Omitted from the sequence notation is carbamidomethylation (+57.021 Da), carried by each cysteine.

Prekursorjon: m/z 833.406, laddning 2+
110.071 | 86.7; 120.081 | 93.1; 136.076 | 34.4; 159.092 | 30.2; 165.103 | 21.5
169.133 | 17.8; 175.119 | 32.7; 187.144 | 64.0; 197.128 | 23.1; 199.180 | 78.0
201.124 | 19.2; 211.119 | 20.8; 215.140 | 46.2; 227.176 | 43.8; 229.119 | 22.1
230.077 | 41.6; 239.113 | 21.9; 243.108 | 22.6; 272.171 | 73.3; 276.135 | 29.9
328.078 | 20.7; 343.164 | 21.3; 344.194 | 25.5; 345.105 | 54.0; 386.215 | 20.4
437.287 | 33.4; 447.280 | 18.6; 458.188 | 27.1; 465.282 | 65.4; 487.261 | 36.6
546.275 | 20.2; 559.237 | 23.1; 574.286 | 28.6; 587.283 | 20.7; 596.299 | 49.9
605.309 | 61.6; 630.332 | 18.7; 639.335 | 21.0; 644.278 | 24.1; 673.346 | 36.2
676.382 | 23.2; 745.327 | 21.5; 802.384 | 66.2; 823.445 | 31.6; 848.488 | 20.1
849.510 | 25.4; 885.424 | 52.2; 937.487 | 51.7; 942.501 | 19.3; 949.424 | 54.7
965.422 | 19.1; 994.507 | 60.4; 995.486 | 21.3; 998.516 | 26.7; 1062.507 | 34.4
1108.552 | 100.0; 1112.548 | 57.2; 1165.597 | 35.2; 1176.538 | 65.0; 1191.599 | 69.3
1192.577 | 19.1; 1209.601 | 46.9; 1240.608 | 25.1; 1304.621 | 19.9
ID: LTFQNLM[Oxidation]EWTNPR, 99%
Modifications: oxidation on M7
Molecular formula: C74H112N20O22S
Calculated mass: 1664.7981 Da
Explained intensity: 36%
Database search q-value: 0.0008
Organism: Homo sapiens
Neutral mass: 1664.797 Da
Identified fragments: 175.119 = y1, 272.171 = y2, 386.215 = y3, 487.261 = y4, 673.346 = y5, 802.384 = y6, 949.424 = y7, 1062.507 = y8, 1176.538 = y9, 1304.621 = y10, 215.140 = b2, 885.424 = y7-CH4SO, 1112.548 = y9-CH4SO, 1240.608 = y10-CH4SO, 197.128 = b2-H2O, 344.194 = b3-H2O, 587.283 = b5-NH3, 187.144 = a2, 120.081 = imm. F, 159.092 = imm. W
Probably co-isolated: IITHPNFNGNTLDNDIM[Oxidation]LIKLSSPATLNSR [z=4] - 227.176 = b2, 465.282 = b4, 676.382 = b6, 823.445 = b7, 937.487 = b8, 994.507 = b9, 1108.552 = b10, 1209.601 = b11

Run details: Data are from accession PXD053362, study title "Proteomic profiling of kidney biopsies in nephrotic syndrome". The sample under study is from Homo sapiens. Recorded for this sample: material: laser-microdissected kidney biopsy tissue (FFPE); clinical group: idiopathic nephrotic syndrome. The digest was prepared with trypsin. Spectra were recorded on Orbitrap Exploris 480 using HCD fragmentation.